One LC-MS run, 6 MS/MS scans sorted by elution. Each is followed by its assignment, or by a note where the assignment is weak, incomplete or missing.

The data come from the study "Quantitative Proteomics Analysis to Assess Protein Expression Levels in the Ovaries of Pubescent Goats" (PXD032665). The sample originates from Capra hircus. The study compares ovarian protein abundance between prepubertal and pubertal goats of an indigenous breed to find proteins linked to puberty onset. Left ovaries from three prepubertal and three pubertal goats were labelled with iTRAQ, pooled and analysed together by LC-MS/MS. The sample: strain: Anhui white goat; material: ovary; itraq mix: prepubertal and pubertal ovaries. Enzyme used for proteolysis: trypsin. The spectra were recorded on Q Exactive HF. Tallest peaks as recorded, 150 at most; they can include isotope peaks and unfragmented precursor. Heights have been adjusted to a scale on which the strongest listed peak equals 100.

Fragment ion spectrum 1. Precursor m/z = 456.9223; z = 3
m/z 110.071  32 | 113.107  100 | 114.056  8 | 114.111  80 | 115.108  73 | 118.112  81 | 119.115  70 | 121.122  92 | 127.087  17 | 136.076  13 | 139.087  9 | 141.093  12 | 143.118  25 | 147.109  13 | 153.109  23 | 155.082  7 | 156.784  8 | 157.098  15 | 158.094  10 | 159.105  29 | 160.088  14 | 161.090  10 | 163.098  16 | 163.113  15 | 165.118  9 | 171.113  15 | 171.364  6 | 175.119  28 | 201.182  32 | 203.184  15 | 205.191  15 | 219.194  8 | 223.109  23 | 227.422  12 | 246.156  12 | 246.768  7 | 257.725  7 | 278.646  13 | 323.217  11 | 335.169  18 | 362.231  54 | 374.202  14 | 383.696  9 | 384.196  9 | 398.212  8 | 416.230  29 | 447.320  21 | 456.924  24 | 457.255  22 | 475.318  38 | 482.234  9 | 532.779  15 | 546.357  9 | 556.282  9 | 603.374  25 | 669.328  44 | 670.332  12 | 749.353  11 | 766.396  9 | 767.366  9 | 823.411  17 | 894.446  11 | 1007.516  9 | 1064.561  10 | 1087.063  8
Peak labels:
y1 +R: 175.119
y5: 669.328
y5^2: 335.169
y6 +P: 766.396
y6^2: 383.696
y7 +G: 823.411
y8 +A: 894.446
y9 +L: 1007.516
b1 +[iTRAQ8plex]-G: 362.231
b2 +L: 475.318
b3 +A: 546.357
b4 +G: 603.374
y1-NH3: 158.094
y6-NH3: 749.353
a2: 447.320
precursor^3: 456.924
H immonium: 110.071
reporter: 113.107
reporter: 114.111
reporter: 115.108
reporter: 118.112
reporter: 119.115
reporter: 121.122
precursor^3 M+1: 457.255
y5 M+1: 670.332
Best hit: [iTRAQ8plex]-GLAGPELHDR
Confidence: 0.75
Alternatives: none in contention
Precursor neutral mass: 1367.745 Da

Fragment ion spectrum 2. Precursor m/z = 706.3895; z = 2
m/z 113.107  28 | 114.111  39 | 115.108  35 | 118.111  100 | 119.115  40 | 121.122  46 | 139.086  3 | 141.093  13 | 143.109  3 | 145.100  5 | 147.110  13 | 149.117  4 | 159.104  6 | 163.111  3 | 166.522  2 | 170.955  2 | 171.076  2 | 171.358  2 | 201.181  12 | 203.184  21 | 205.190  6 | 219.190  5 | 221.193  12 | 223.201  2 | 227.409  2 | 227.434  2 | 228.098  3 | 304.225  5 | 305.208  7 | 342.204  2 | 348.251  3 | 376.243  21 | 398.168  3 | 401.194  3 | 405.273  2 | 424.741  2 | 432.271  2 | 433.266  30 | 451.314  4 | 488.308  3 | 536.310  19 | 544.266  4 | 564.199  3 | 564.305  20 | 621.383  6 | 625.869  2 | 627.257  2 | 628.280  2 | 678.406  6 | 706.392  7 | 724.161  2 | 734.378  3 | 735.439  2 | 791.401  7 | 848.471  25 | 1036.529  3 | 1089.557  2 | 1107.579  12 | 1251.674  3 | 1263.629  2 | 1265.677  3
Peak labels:
y1 +K[iTRAQ8plex]: 451.314
y3 +P[Oxidation]G: 621.383
y4 +G: 678.406
y5 +G: 735.439
y6 +P[Oxidation]: 848.471
y6^2: 424.741
y8 +GM: 1036.529
b1 +[iTRAQ8plex]-A: 376.243
b2 +G: 433.266
b3 +M: 564.305
b5 +P[Oxidation]G: 734.378
b6 +G: 791.401
a1: 348.251
a2: 405.273
a3: 536.310
precursor^2: 706.392
internal P[Oxidation]G: 171.076
internal P[Oxidation]GG: 228.098
intact tag: 305.208
reporter: 113.107
reporter: 114.111
reporter: 115.108
reporter: 118.111
reporter: 119.115
reporter: 121.122
Best hit: [iTRAQ8plex]-AGMP[Oxidation]GGP[Oxidation]GK[iTRAQ8plex]
Confidence: 0.75
Alternatives: none in contention
Precursor neutral mass: 1410.764 Da

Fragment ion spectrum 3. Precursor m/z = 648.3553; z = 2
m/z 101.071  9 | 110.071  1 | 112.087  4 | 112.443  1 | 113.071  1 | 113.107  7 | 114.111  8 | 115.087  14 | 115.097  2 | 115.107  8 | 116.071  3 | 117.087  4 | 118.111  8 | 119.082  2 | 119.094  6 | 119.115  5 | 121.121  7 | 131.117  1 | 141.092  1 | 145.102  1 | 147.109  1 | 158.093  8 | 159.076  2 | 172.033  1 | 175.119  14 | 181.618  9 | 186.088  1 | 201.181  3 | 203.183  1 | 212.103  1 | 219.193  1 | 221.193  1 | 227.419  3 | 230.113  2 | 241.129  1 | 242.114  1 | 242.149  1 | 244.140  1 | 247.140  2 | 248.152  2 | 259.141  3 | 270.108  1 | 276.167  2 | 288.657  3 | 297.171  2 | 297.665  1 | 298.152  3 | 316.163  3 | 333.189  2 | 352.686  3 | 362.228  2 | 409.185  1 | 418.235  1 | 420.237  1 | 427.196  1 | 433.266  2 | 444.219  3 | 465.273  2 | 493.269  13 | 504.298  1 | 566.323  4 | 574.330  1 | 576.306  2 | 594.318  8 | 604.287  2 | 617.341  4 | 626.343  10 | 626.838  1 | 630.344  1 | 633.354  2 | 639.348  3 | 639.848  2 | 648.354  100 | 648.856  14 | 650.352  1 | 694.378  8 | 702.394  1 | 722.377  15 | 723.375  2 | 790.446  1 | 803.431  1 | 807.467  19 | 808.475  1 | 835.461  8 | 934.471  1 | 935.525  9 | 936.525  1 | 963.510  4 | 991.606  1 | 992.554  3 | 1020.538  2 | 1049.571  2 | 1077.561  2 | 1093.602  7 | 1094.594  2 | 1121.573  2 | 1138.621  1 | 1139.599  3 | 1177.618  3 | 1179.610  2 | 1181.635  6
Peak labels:
y1 +R: 175.119
y2 +T: 276.167
y3 +G: 333.189
y5 +LQ: 574.330
y6 +Q: 702.394
y7 +T: 803.431
b1 +[iTRAQ8plex]-M[Carbamidomethyl]: 493.269
b2 +T: 594.318
b3 +Q: 722.377
b4 +L: 835.461
b5 +Q: 963.510
b6 +G: 1020.538
b7 +T: 1121.573
y1-NH3: 158.093
y2-NH3: 259.141
y3-NH3: 316.163
y4-NH3: 444.219
b2-H2O: 576.306
a1: 465.273
a2: 566.323
a3: 694.378
a4: 807.467
a5: 935.525
precursor-H2O^2: 639.348
precursor^2: 648.354
internal GT: 159.076
internal QG: 186.088
internal TQ-H2O: 212.103
internal TQ: 230.113
internal QL: 242.149
Q immonium: 101.071
R-NH3 immonium: 112.087
reporter: 113.107
reporter: 114.111
reporter: 115.107
reporter: 118.111
reporter: 119.115
reporter: 121.121
precursor-H2O^2 M+1: 639.848
precursor^2 M+1: 648.856
b3 M+1: 723.375
a4 M+1: 808.475
a5 M+1: 936.525
Best hit: [iTRAQ8plex]-M[Carbamidomethyl]TQLQGTR
Confidence: 0.90
Alternatives: none in contention
Chemical formula: C46[13C]7H94N17[15N]O17S
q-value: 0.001
Precursor neutral mass: 1294.696 Da
Residues whose order the peaks leave open: none

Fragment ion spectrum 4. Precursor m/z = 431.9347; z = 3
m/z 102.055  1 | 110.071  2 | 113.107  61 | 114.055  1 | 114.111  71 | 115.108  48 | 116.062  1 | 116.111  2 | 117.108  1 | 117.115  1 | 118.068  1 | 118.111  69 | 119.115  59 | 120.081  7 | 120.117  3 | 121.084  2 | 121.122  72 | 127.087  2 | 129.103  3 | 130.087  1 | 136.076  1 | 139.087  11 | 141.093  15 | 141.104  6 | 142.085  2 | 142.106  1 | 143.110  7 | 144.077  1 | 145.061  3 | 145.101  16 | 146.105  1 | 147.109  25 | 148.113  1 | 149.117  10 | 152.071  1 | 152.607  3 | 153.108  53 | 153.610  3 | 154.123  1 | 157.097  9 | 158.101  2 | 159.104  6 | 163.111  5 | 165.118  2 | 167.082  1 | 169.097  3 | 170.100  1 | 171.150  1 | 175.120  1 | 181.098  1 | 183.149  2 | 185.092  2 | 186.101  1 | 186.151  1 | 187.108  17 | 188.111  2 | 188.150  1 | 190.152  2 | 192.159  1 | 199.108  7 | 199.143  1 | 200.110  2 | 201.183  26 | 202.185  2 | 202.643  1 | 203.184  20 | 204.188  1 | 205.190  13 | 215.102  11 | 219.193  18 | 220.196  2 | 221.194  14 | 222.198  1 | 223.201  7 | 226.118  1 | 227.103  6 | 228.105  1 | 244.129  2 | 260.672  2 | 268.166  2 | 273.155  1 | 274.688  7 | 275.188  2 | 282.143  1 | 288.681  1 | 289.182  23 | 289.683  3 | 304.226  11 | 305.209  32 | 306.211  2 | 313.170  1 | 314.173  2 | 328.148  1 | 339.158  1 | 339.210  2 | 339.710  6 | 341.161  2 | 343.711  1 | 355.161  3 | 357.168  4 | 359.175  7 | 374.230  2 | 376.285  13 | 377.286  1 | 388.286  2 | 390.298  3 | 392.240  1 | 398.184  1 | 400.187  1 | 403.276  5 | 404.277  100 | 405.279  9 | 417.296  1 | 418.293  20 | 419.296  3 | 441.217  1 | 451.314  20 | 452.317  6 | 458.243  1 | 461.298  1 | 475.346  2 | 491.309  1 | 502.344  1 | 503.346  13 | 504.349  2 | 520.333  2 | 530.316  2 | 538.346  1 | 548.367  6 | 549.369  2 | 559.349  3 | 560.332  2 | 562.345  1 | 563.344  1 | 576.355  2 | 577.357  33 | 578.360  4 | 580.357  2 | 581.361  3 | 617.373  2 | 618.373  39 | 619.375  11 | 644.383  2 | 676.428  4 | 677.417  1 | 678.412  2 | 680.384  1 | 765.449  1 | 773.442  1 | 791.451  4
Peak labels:
y1 +K[iTRAQ8plex]: 451.314
y2 +S[Dehydrated]: 520.333
y2^2: 260.672
y3 +G: 577.357
y3^2: 289.182
y4 +V: 676.428
y5 +D: 791.451
b1 +[iTRAQ8plex]-V: 404.277
b2 +V: 503.346
b3 +D: 618.373
y3-H2O: 559.349
y3-NH3: 560.332
y5-H2O: 773.442
a1: 376.285
a2: 475.346
internal VGS[Dehydrated]: 226.118
intact tag: 305.209
reporter: 113.107
reporter: 114.111
reporter: 115.108
reporter: 116.111
reporter: 117.108
reporter: 117.115
reporter: 118.111
reporter: 119.115
reporter: 120.117
reporter: 121.122
y3^2 M+1: 289.683
intact tag M+1: 306.211
a1 M+1: 377.286
b1 M+1: 405.279
y1 M+1: 452.317
b2 M+1: 504.349
y3 M+1: 578.360
b3 M+1: 619.375
Best hit: [iTRAQ8plex]-VVDVGS[Dehydrated]K[iTRAQ8plex]
Confidence: 0.85
Alternatives: none in contention
Chemical formula: C44[13C]14H100N14[15N]2O16
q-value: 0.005
Precursor neutral mass: 1292.782 Da
Residues whose order the peaks leave open: none

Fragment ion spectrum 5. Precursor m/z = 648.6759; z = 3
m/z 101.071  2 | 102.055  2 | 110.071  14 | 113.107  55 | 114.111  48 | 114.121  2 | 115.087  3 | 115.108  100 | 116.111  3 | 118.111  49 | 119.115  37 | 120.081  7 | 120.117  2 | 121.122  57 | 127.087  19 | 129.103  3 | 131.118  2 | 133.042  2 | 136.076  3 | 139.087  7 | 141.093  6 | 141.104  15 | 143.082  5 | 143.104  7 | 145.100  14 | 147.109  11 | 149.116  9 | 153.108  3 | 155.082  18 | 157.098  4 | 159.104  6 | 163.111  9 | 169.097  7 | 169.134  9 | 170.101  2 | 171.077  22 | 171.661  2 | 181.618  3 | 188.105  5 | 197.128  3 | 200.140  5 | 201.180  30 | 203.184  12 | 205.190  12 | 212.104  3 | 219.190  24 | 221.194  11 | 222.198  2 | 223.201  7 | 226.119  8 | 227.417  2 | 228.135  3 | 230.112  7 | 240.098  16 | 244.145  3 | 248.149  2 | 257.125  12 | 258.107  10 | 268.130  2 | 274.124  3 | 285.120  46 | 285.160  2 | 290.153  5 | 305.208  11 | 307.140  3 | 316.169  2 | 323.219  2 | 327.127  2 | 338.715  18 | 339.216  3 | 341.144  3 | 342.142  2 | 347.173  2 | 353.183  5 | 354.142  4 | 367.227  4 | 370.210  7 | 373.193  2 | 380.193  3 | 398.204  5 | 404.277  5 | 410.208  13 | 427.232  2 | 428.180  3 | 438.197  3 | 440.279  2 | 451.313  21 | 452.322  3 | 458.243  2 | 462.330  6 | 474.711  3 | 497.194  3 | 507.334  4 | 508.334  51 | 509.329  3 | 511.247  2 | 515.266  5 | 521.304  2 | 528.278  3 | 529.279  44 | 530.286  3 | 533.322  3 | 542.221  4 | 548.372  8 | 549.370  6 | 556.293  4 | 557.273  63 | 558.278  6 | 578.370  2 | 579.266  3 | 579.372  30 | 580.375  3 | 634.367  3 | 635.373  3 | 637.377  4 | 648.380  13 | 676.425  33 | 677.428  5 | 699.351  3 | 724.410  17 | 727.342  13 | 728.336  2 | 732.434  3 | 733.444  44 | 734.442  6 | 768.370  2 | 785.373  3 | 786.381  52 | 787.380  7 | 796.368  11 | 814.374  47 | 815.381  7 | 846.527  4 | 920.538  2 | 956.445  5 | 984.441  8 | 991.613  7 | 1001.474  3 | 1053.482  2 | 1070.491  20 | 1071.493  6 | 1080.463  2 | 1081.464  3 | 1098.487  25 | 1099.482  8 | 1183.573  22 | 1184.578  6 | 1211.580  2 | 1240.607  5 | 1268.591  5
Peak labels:
y1 +K[iTRAQ8plex]: 451.313
y2 +G: 508.334
y3 +A: 579.372
y4 +P: 676.425
y4^2: 338.715
y5 +G: 733.444
y5^2: 367.227
y6 +I: 846.527
b7: 984.441
b8 +N: 1098.487
b9 +I: 1211.580
b10 +G: 1268.591
b8-H2O: 1080.463
b8-NH3: 1081.464
a7: 956.445
a8: 1070.491
a9: 1183.573
internal GPA: 226.119
intact tag: 305.208
reporter: 113.107
reporter: 114.111
reporter: 114.121
reporter: 115.108
reporter: 116.111
reporter: 118.111
reporter: 119.115
reporter: 120.117
reporter: 121.122
y4^2 M+1: 339.216
y3 M+1: 580.375
y4 M+1: 677.428
y5 M+1: 734.442
a8 M+1: 1071.493
b8 M+1: 1099.482
a9 M+1: 1184.578
Best hit: [iTRAQ8plex]-GFPGS[Phospho]PGNIGPAGK[iTRAQ8plex]
Confidence: 0.95
Alternatives: none in contention
Chemical formula: C70[13C]14H135N22[15N]2O26P
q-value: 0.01
Precursor neutral mass: 1943.006 Da
Residues whose order the peaks leave open: G1-G7

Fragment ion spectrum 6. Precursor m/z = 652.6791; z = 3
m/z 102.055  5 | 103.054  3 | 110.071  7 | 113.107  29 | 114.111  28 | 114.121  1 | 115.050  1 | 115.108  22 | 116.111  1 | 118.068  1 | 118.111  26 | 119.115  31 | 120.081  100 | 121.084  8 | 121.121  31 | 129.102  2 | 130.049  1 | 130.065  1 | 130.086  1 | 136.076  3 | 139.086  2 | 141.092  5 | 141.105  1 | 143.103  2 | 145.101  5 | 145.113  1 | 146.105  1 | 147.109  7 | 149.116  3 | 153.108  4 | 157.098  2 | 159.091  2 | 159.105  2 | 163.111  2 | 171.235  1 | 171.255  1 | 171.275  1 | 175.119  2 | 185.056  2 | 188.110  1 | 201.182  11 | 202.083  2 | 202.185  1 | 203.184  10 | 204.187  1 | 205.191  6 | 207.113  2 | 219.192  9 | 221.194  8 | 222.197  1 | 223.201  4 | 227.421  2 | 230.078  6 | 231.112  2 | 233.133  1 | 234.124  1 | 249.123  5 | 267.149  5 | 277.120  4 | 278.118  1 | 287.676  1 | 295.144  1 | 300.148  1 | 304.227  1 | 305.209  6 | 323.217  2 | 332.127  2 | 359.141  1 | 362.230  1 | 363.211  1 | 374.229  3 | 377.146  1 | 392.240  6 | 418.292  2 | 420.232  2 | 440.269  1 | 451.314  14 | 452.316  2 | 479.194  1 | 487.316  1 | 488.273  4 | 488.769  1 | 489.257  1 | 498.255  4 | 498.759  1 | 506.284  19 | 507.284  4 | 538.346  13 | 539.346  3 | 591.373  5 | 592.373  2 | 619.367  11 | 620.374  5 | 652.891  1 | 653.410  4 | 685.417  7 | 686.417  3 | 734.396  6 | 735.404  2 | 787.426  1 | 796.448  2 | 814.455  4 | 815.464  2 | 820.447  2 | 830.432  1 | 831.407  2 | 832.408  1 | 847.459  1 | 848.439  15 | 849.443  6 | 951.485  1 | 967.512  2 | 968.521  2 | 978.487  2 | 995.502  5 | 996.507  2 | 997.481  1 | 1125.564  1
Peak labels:
y1 +K[iTRAQ8plex]: 451.314
y2 +S: 538.346
y3 +F: 685.417
y4 +E: 814.455
b1 +[iTRAQ8plex]-S: 392.240
b2 +N: 506.284
b3 +I: 619.367
b4 +N[Deamidated]: 734.396
b5 +N: 848.439
b6 +F: 995.502
y4-H2O: 796.448
b2-H2O: 488.273
b2-NH3: 489.257
b5-H2O: 830.432
b5-NH3: 831.407
a3: 591.373
a6: 967.512
internal N[Deamidated]NF: 377.146
E immonium: 102.055
intact tag: 305.209
reporter: 113.107
reporter: 114.111
reporter: 114.121
reporter: 115.108
reporter: 116.111
reporter: 118.111
reporter: 119.115
reporter: 121.121
y1 M+1: 452.316
b2 M+1: 507.284
y2 M+1: 539.346
a3 M+1: 592.373
b3 M+1: 620.374
y3 M+1: 686.417
b4 M+1: 735.404
y4 M+1: 815.464
b5-NH3 M+1: 832.408
b5 M+1: 849.443
a6 M+1: 968.521
b6 M+1: 996.507
Best hit: [iTRAQ8plex]-SNIN[Deamidated]NFFEFSK[iTRAQ8plex]
Confidence: 0.95
Alternatives: none in contention
Chemical formula: C76[13C]14H134N20[15N]2O26
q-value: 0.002
Precursor neutral mass: 1955.015 Da
Residues whose order the peaks leave open: none